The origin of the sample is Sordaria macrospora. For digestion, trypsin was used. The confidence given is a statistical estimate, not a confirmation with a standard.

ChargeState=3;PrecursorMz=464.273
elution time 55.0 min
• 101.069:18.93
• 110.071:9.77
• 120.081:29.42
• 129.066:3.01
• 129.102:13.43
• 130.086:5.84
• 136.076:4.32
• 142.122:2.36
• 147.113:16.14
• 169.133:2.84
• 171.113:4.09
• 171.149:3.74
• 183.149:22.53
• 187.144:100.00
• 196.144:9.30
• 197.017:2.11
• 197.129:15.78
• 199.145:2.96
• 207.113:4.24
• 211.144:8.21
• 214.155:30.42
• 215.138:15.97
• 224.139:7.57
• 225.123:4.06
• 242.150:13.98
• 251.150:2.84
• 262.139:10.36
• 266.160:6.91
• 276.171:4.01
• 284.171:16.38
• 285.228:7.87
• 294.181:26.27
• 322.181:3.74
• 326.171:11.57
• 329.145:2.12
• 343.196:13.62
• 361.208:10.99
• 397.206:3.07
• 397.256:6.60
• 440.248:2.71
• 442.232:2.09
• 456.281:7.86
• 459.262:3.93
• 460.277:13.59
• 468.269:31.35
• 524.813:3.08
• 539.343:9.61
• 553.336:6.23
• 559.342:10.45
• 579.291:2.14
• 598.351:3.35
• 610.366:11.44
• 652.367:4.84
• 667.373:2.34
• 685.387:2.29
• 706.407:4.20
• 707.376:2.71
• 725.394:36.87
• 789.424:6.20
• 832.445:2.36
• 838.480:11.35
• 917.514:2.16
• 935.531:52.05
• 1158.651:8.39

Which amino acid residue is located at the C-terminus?
K (lysine).

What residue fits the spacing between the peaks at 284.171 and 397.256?
Peak-to-peak difference 113.085; matches leucine or isoleucine (L/I), residue mass 113.084.

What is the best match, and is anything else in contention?
TLQLPIDAAALHK, 99%

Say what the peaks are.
{"147.113": "y1 +K", "284.171": "y2 +H", "397.256": "y3 +L", "610.366": "y6 +AAA", "725.394": "y7 +D", "838.480": "y8 +I", "935.531": "y9 +P", "468.269": "y9++", "524.813": "y10++ +L", "215.138": "b2 +TL", "343.196": "b3 +Q", "456.281": "b4 +L", "553.336": "b5 +P", "129.102": "y1-H2O", "130.086": "y1-NH3", "266.160": "y2-H2O", "707.376": "y7-H2O", "917.514": "y9-H2O", "459.262": "y9-H2O++", "1158.651": "y11-H2O", "197.129": "b2-H2O", "326.171": "b3-NH3", "187.144": "a2", "183.149": "internal LP-CO", "211.144": "internal LP", "214.155": "internal LQ-CO", "242.150": "internal LQ", "251.150": "internal LH", "329.145": "internal DAAA", "397.206": "internal PIDA", "110.071": "imm(H)"}
Probable second peptide in the scan: DKLLGASFVVVDK, charge 3, m/z 464.27; its peaks: y2 262.139, y3 361.208, y4 460.277, y5 559.342, b7 685.387